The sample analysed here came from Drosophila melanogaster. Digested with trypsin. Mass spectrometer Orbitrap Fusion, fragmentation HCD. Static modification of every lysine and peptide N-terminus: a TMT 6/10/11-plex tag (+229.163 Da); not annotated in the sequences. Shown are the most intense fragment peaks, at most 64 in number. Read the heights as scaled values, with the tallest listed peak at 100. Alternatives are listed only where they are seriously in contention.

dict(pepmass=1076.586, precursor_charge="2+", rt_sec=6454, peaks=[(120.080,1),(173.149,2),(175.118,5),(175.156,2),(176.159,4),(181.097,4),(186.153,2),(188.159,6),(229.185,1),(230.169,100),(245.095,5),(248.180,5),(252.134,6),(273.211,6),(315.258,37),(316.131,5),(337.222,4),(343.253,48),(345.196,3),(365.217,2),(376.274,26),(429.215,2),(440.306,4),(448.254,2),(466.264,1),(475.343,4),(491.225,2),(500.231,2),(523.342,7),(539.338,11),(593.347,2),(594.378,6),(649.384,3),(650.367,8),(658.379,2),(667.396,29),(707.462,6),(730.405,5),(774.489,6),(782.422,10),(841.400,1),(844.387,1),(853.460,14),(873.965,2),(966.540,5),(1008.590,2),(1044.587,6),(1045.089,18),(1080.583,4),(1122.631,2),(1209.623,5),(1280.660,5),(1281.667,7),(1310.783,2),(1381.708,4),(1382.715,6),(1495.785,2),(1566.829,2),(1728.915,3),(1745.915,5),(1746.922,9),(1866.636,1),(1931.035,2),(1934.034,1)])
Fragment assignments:
| m/z | ion |
|---|---|
| 230.169 | cleaved tag |
| 245.095 | internal PM[Oxidation] |
| 315.258 | a1 |
| 316.131 | internal PM[Oxidation]A |
| 343.253 | b1 |
| 376.274 | y1 |
| 429.215 | internal PM[Oxidation]AL |
| 440.306 | b2 |
| 523.342 | b3-CH4SO |
| 539.338 | y2 |
| 594.378 | b4-CH4SO |
| 649.384 | y3-H2O |
| 650.367 | y3-NH3 |
| 658.379 | b4 |
| 667.396 | y3 |
| 707.462 | b5-CH4SO |
| 782.422 | y4 |
| 853.460 | y5 |
| 966.540 | y6 |
| 1008.590 | b8-CH4SO |
| 1044.587 | precursor-CH4SO^2 |
| 1080.583 | y7 |
| 1122.631 | b9-CH4SO |
| 1209.623 | y8 |
| 1280.660 | y9 |
| 1281.667 | y9 iso1 |
| 1381.708 | y10 |
| 1382.715 | y10 iso1 |
| 1745.915 | y14-CH4SO |
| 1746.922 | y14-CH4SO iso1 |
Match: LPM[Oxidation]ALTAENLADQYK (prob. 0.99)
Formula: C90[13C]8H160N20[15N]2O29S; Theoretical neutral mass: 2151.1651 Da; Matched intensity: 77%; Bond coverage: 13 of 14; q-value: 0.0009; Order not fixed by the main ion series: M3-A4